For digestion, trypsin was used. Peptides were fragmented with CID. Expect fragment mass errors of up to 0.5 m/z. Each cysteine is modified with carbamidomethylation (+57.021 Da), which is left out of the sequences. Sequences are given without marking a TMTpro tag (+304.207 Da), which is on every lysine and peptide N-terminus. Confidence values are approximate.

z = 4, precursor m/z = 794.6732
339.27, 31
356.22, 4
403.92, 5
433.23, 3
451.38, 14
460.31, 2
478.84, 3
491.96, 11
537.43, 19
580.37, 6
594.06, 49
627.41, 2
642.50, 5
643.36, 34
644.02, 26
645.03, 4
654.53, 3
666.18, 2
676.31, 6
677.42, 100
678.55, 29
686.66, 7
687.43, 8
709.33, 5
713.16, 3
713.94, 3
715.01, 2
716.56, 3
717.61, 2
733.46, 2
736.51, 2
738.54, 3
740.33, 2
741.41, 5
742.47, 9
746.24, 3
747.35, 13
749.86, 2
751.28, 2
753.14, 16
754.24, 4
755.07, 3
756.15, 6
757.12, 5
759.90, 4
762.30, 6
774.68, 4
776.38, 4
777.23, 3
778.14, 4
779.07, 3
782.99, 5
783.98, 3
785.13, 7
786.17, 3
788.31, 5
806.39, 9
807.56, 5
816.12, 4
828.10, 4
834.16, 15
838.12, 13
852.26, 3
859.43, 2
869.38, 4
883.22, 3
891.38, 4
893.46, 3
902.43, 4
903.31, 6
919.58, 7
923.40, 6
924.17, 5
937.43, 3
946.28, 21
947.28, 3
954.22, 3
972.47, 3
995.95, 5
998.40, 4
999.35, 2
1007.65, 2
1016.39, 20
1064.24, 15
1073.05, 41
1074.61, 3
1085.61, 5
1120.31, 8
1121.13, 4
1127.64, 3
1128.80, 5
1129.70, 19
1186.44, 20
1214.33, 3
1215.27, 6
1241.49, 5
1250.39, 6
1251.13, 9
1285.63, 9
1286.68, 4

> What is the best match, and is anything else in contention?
{"SSYATCVLVSEENTNAIIIEPEK": "99%"}

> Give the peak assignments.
{"y2": 580.37, "y3": 677.42, "y3 2+": 339.27, "y4": 806.39, "y5": 919.58, "y12 2+": 838.12, "y14 2+": 946.28, "b7 2+": 537.43, "b8": 1186.44, "b8 2+": 594.06, "b9": 1285.63, "b9 2+": 643.36, "b16 2+": 1016.39, "b11-H2O 2+": 742.47, "y1 or a2": 451.38, "y3 M+1": 678.55, "y4 M+1": 807.56, "b9 M+1": 1286.68}

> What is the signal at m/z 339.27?
m/z 339.27 is y3 2+: the last 3 residues (PEK), charge 2+.